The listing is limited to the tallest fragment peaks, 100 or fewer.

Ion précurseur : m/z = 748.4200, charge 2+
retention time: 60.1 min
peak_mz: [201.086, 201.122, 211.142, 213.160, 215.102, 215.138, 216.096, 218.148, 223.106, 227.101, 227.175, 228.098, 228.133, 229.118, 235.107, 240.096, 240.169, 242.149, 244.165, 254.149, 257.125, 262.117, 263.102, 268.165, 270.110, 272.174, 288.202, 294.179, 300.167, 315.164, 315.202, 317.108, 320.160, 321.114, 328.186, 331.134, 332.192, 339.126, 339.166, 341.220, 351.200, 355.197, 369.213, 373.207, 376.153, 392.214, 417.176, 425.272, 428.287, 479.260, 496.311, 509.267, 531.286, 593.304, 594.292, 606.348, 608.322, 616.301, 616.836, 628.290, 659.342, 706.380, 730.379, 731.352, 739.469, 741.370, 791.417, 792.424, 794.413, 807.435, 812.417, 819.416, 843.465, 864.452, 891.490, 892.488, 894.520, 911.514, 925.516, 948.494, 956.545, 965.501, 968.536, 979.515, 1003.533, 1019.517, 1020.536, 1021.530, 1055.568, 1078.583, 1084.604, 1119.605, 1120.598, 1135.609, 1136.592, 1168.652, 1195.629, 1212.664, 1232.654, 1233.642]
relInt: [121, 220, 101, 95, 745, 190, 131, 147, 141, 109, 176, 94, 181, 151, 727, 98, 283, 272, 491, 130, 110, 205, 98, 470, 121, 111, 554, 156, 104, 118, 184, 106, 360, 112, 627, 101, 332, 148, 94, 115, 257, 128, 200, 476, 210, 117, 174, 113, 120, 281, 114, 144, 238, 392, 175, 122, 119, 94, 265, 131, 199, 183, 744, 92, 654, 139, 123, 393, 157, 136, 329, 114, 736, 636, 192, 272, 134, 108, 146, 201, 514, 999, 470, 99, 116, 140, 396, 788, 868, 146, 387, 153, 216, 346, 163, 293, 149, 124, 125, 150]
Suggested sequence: DVLLSGGDPLTLAPK
Probability: 99%
Other contenders: -
Modified residues: none; Calculated monoisotopic mass: 1494.8294 Da; Error: -2.6 ppm; Bond coverage: 9 of 14; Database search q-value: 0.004; Observed mass: 1494.825 Da
Annotated peaks: 215.102 -> b_2+ | 244.165 -> y_2+ | 315.202 -> y_3+ | 328.186 -> b_3+ | 428.287 -> y_4+ | 739.469 -> y_7+ | 911.514 -> y_9+ | 968.536 -> y_10+ | 1055.568 -> y_11+ | 1168.652 -> y_12+

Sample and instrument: Experimental condition: organism: enrichment culture dominated by Candidatus Alkanivorans nitratireducens; material: enrichment culture cells; treatment: butane and nitrate; time: Phase 1 (nitrate reduction); setting: anaerobic bioreactor. The digestion used trypsin. Mass spectrometer: Q Exactive. Fragmentation method: HCD.